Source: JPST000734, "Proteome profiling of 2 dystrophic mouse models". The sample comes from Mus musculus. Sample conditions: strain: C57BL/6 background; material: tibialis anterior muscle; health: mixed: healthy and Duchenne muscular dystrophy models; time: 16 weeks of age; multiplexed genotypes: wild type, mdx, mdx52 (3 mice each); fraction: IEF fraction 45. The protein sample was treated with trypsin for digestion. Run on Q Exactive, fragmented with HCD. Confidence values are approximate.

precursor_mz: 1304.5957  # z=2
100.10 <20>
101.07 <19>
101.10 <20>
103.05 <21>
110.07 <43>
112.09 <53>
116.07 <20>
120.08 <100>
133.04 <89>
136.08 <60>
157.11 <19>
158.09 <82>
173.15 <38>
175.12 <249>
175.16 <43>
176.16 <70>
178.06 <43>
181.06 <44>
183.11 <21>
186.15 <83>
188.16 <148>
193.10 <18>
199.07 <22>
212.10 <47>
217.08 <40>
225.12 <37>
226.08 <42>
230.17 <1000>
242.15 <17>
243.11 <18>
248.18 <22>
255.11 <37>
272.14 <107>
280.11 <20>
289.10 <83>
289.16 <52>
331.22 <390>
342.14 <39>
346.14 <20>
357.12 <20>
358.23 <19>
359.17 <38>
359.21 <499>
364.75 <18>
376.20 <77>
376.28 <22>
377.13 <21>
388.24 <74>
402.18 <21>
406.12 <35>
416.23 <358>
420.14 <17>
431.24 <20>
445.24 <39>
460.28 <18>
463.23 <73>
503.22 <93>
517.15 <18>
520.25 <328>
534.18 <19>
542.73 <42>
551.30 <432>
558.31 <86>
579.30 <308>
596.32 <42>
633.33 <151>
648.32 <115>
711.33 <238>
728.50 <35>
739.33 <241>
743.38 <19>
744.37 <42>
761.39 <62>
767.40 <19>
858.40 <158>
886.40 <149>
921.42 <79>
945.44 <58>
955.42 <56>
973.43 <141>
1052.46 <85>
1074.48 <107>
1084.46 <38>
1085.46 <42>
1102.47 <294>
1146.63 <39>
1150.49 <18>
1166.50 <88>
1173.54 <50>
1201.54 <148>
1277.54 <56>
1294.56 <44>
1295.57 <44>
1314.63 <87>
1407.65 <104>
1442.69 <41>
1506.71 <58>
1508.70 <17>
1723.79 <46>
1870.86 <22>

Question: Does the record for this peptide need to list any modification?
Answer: Yep: a TMT 6/10/11-plex tag on the N-terminus, carbamidomethylation on C4 and carbamidomethylation on C13.

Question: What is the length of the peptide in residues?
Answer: Peptide length = 20 residues.

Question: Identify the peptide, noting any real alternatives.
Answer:
- [+229.1629]-EGYC[+57.0215]FSEVLQNMC[+57.0215]QIGSSNR (confidence 0.99)

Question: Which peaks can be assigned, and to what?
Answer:
ion	m/z
y_1	175.12
y_2	289.16
y_3	376.20
y_4	463.23
y_5	520.25
y_6	633.33
y_7	761.39
y_8	921.42
y_9	1052.46
y_10	1166.50
y_11	1294.56
y_12	1407.65
y_13	1506.71
b_1	359.21
b_2	416.23
b_3	579.30
b_4	739.33
b_5	886.40
b_6	973.43
b_7	1102.47
b_8	1201.54
b_9	1314.63
b_10	1442.69
y_1-H2O	157.11
y_1-NH3	158.09
y_2-NH3	272.14
y_3-NH3	359.17
y_5-NH3	503.22
y_7-H2O	743.38
y_7-NH3	744.37
y_11-NH3	1277.54
b_6-H2O	955.42
b_7-H2O	1084.46
a_1	331.22
a_2	388.24
a_3	551.30
a_4	711.33
a_5	858.40
a_6	945.44
a_7	1074.48
a_8	1173.54
int. SE-H2O	199.07
int. SE	217.08
int. LQ	242.15
int. QN	243.11
int. C[+57.0215]Q	289.10
int. C[+57.0215]QI	402.18
int. NMC[+57.0215]	406.12
int. MC[+57.0215]Q	420.14
int. QNMC[+57.0215]	534.18
Q immonium	101.07
R-NH3 immonium	112.09
F immonium	120.08
C(cam) immonium	133.04
Y immonium	136.08
tag ion	230.17
b_7-H2O M+1	1085.46
y_11 M+1	1295.57